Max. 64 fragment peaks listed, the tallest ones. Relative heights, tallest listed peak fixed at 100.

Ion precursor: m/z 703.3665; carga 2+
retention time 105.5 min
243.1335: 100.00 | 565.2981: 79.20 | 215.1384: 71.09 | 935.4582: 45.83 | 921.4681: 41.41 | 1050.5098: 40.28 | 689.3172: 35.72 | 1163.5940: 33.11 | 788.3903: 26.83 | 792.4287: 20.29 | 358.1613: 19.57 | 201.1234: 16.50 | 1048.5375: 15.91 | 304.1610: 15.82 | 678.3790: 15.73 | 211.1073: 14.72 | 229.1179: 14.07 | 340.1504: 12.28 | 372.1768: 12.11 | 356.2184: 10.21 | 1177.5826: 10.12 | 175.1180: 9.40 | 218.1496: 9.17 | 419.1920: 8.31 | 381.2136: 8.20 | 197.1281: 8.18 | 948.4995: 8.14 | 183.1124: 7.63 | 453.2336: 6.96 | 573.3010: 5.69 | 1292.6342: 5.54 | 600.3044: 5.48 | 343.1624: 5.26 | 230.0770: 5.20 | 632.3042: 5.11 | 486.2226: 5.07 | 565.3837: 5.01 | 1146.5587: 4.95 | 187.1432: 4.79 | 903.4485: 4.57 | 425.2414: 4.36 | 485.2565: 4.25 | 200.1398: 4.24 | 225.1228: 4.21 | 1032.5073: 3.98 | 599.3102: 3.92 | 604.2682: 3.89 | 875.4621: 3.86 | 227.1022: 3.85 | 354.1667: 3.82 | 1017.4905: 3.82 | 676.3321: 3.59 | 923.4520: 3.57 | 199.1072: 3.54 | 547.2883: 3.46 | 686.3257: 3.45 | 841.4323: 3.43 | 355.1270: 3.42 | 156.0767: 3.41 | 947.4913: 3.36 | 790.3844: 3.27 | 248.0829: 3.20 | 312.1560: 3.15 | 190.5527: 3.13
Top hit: LELEENLPSYAK, 99%
Mods: none
Molecular formula: C63H100N14O22
Calculated monoisotopic mass: 1404.7137 Da
Matched intensity: 60%
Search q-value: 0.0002
Source protein: Ribonucleoside-diphosphate reductase subunit alpha (nrdA, O66503)
Neutral mass: 1404.718 Da
Identified fragments:
  200.1398 y2-H2O
  201.1234 y2-NH3
  215.1384 a2
  218.1496 y2
  225.1228 b2-H2O
  243.1335 b2
  354.1667 internal-ELE-H2O
  356.2184 b3
  372.1768 internal-ELE
  381.2136 y3
  419.1920 internal-PSYA
  485.2565 b4
  486.2226 internal-LEEN
  547.2883 y5-H2O
  565.2981 y5
  573.3010 y10-H2O^2
  678.3790 y6
  792.4287 y7
  841.4323 b7
  903.4485 y8-H2O
  921.4681 y8
  1032.5073 y9-H2O
  1050.5098 y9
  1146.5587 y10-NH3
  1163.5940 y10
  1292.6342 y11

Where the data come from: The sample was taken from Aquifex aeolicus. Experimental condition: strain: VF5; material: cells; medium: SME mineral medium with thiosulfate under H2/CO2; time: late exponential phase; extract: total protein extract (5% SDS), S-Trap digestion. Digestion protease: trypsin. Recorded with HCD fragmentation (instrument: Q Exactive).